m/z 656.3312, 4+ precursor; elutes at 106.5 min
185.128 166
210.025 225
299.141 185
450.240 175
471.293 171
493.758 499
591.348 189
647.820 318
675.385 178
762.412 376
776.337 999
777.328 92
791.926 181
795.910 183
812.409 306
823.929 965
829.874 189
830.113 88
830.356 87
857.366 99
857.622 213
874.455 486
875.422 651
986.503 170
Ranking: {"STGDKTADVTGDLTM[+15.9949]HGVTKPVTFK": 0.60, "something else": 0.40}
Neutral mass: 2621.296 Da
Peak assignments: 591.348 = y5; 823.929 = y15^2; 874.455 = y16^2; 776.337 = b8; 875.422 = b9; 791.926 = y15-CH4SO^2

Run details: Material from Pseudomonas putida KT2440 was analysed. Sample details: strain: PaW85 (KT2440 isogenic); material: whole cells; genotype: wild type; medium: M9 glucose + casamino acids; time: mid-log phase. The enzyme used for digestion was trypsin. The peptides were measured on LTQ Orbitrap XL.